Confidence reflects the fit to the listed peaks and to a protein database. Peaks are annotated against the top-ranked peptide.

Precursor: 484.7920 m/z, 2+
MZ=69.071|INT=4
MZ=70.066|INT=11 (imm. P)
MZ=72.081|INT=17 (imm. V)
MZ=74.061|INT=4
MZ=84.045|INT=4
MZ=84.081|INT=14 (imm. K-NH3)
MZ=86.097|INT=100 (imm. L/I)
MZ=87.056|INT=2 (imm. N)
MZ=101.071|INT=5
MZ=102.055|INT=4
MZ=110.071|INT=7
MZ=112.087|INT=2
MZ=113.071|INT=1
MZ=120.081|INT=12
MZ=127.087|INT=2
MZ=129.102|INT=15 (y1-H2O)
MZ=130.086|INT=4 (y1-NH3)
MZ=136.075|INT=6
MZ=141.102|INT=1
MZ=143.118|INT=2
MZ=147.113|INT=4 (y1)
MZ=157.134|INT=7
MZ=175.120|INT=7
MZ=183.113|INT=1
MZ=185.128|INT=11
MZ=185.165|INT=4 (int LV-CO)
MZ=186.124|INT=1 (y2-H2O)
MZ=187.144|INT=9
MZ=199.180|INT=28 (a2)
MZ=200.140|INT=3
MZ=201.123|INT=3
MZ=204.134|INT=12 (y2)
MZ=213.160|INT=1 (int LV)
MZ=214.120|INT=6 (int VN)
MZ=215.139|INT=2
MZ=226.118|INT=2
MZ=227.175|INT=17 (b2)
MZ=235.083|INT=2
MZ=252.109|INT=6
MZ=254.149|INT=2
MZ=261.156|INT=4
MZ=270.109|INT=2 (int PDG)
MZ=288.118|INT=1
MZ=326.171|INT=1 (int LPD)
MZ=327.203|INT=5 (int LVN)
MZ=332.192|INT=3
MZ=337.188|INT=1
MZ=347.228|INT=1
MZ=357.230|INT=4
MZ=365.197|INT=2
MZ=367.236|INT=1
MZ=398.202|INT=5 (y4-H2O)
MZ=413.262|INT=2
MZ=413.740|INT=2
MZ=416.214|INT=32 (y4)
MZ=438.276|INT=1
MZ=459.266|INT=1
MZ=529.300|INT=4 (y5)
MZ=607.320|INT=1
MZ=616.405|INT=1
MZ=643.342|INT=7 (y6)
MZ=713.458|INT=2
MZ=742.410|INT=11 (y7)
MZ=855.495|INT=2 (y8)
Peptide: ILVNLPDGK (secure, 99%)
Chemical formula: C44H77N11O13
Calculated mass: 967.5702 Da
Intensity explained: 69%
Bond coverage: 7 of 8
Order not shown by the fragments: P6-D7

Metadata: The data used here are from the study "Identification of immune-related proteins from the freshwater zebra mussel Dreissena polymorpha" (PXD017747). The specimen is from Dreissena polymorpha. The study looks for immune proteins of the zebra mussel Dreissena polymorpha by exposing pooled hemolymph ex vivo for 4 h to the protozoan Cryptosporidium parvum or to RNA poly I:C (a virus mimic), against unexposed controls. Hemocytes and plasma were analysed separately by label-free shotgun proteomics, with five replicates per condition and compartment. Protein digestion was performed with trypsin. These spectra were measured on Q Exactive HF.